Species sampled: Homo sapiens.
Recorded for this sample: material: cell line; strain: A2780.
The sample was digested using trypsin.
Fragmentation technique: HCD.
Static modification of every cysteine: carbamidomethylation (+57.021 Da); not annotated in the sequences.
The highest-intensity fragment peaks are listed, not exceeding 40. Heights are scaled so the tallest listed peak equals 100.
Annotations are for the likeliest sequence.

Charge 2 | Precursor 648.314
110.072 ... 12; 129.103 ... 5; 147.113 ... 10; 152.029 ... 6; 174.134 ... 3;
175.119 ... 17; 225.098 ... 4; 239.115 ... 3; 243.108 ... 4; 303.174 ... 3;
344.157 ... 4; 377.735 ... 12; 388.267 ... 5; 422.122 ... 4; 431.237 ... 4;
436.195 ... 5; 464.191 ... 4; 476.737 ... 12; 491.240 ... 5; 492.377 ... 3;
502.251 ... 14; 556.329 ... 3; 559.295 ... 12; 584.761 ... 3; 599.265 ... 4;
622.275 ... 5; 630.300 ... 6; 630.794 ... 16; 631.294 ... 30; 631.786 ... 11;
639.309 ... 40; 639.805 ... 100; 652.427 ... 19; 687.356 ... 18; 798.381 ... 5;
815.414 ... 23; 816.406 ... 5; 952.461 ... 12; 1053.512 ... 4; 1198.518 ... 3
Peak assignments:
- imm(H), 110.072
- y1, 175.119
- b2-H2O, 225.098
- internal TH, 239.115
- b2, 243.108
- y2, 303.174
- b3, 344.157
- y3, 431.237
- b4-NH3, 464.191
- y7(2+), 476.737
- y4, 559.295
- parent-H2O(2+), 639.309
- parent-NH3(2+), 639.805
- y5, 687.356
- y6-NH3, 798.381
- y6, 815.414
- y7, 952.461
- y8, 1053.512
What it could be:
#1 QNTHQQQQQR	99%
Elemental formula: C50H82N22O19; Monoisotopic mass: 1294.6127 Da; Matched intensity: 62%; Cleavages seen: 8 of 9; Protein: Probable JmjC domain-containing histone demethylation protein 2C (JMJD1C, Q15652); Position in protein: 298-307; Organism: Homo sapiens; Observed mass: 1294.613 Da; Order not shown by the fragments: Q1-N2